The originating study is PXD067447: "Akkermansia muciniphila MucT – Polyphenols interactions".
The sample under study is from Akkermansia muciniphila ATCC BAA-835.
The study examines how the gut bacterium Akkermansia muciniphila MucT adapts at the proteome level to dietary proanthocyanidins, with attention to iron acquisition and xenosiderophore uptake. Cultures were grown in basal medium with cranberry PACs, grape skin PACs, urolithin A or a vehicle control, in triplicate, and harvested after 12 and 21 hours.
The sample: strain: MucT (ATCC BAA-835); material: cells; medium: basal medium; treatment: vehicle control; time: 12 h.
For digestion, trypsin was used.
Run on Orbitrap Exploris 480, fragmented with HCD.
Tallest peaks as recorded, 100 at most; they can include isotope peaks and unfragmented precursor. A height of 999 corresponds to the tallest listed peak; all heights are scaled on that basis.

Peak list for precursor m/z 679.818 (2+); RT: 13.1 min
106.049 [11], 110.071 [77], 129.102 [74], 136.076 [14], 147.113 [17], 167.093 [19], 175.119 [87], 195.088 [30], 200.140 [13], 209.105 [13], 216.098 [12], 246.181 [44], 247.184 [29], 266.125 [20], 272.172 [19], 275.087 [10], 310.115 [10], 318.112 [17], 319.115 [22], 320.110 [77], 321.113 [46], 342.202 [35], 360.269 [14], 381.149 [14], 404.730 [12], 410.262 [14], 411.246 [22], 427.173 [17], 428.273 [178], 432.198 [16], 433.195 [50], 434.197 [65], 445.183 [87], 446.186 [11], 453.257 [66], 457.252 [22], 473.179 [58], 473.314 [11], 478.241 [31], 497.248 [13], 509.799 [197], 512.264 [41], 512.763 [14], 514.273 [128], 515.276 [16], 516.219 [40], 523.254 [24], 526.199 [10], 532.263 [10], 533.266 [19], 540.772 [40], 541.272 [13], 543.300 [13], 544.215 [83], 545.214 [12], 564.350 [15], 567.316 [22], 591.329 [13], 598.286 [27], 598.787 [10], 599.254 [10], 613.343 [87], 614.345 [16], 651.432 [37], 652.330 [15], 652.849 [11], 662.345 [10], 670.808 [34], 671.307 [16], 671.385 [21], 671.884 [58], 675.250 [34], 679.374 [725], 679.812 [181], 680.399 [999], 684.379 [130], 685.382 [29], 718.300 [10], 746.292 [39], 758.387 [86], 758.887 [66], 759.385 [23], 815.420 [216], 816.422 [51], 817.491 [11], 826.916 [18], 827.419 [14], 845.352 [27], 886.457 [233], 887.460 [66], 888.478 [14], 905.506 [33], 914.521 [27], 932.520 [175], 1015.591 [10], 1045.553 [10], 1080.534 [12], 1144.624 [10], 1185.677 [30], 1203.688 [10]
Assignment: YDGHAMAVGPNAR 99%
Modifications: none
Bonds covered: 10 of 12
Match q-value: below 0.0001
Organism: Akkermansia muciniphila
Observed mass: 1357.621 Da
Residues the ladder does not order: P10-A12
Assigned peaks: y9 at 886.457, y8 at 815.420, parent^2+ at 679.812, y7 at 684.379, y5 at 514.273, y1 at 175.119, a4 at 445.183, y6 at 613.343, b5 at 544.215, immonium H at 110.071, y9 isotope at 887.460, b4 at 473.179, y8 isotope at 816.422, y10^2+ at 512.264, y11^2+ at 540.772, a5 at 516.219, b7 at 746.292, b6 at 675.250, parent-18^2+ at 670.808, int. GH at 195.088, y7 isotope at 685.382, y12^2+ at 598.286, y4 at 457.252, int. GHA at 266.125, int. GH-28 at 167.093, b3-18 at 318.112, parent-18^2+ isotope at 671.307, y6 isotope at 614.345, y5 isotope at 515.276, immonium Y at 136.076, int. DGHA at 381.149, y10^2+ isotope at 512.763, y5-17 at 497.248, int. HA at 209.105, y11^2+ isotope at 541.272, y11 at 1080.534, b5 isotope at 545.214, a4 isotope at 446.186, y12^2+ isotope at 598.787, y11-17^2+ at 532.263, a7 at 718.300, int. DGH at 310.115
Further peaks fit a co-eluting peptide: ILDLPHKDPRR/2 at m/z 680.40, with b3 at 342.202, y3 at 428.273, y4 at 543.300, b7 at 817.491, y7 at 905.506, b8 at 932.520, b10 at 1185.677